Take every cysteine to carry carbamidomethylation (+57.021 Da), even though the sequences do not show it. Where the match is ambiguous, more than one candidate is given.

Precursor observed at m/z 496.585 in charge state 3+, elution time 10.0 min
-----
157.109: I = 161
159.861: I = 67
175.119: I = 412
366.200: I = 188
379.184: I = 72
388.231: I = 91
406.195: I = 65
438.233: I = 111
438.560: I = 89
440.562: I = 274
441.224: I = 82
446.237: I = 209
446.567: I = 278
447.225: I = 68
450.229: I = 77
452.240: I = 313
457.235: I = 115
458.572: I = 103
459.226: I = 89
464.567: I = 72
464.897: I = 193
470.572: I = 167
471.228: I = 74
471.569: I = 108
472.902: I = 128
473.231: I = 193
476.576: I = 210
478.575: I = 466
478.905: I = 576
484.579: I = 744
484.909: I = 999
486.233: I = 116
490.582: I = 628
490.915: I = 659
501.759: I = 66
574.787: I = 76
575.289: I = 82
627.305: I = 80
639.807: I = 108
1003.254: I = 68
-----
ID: DVRDRDRDRER 0.90
Formula: C56H98N26O22 | Intensity explained: 29% | Bonds covered: 4 of 10 | Source protein: Protein PRRC2C-like (LOC113493000, A0A7E5VE28) | Protein positions: 452-462 | Organism: Trichoplusia ni | Residues the ladder does not order: D1-D4, R5-D6, D8-E10
Peak labels: {"175.119": "y1", "575.289": "y4", "366.200": "y5^2+", "501.759": "y7^2+", "486.233": "b4", "379.184": "b6^2+", "457.235": "b7^2+", "157.109": "y1-H2O", "490.582": "prec-H2O^3+", "490.915": "prec-NH3^3+"}

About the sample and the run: organism=Trichoplusia ni. Sample details: strain: High Five cells; material: purified recombinant human UBR4/KCMF1/CALM1 complex with copurified insect proteins; extract: HisTrap affinity and size-exclusion purification. Enzymatic digestion was performed using Asp-N. MS/MS on Orbitrap Exploris 480, fragmentation by HCD.